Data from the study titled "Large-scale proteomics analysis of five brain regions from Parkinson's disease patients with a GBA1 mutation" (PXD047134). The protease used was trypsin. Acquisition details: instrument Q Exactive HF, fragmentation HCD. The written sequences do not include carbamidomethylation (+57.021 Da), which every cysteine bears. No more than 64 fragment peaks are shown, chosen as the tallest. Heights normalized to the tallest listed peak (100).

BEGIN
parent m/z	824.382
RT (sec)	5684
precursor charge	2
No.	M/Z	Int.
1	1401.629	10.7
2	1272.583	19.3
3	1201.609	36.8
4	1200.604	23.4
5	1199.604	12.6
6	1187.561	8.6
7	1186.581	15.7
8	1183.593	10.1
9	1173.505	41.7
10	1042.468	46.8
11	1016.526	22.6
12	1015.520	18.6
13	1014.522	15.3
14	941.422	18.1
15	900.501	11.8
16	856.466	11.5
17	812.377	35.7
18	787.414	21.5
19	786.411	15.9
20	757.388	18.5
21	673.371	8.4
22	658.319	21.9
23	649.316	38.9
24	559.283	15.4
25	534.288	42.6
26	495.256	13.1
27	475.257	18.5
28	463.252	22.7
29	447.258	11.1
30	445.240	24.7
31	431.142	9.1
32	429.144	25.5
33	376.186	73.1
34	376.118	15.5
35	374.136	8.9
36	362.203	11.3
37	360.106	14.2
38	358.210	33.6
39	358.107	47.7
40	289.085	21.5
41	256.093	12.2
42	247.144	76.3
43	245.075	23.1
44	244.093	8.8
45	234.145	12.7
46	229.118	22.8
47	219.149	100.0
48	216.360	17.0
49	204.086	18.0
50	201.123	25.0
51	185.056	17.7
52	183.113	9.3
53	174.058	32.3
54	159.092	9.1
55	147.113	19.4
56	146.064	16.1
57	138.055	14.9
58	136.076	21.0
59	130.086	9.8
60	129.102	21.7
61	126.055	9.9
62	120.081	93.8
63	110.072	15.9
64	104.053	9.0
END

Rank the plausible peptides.
FVEVMTEYN[Deamidated]ATQSK (very high)

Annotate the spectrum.
- 104.053: M immonium
- 120.081: F immonium
- 129.102: y1-H2O
- 130.086: y1-NH3
- 136.076: Y immonium
- 147.113: y1
- 201.123: VE-CO internal
- 219.149: a2
- 229.118: VE internal
- 234.145: y2
- 247.144: b2
- 362.203: y3
- 376.186: b3
- 445.240: y4-H2O
- 447.258: a4
- 463.252: y4
- 475.257: b4
- 534.288: y5
- 649.316: y6
- 812.377: y7
- 941.422: y8
- 1042.468: y9
- 1173.505: y10
- 1272.583: y11
- 1401.629: y12

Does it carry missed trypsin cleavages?
Missed cleavages: none.

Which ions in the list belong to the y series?
y1, y2, y3, y4, y5, y6, y7, y8, y9, y10, y11 and y12.

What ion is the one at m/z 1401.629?
The peak at m/z 1401.629 belongs to y12, i.e. the last 12 residues (EVMTEYNATQSK), charge 1+.

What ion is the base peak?
You are looking at a2 at m/z 219.149, which corresponds to the first 2 residues (FV), charge 1+, minus CO.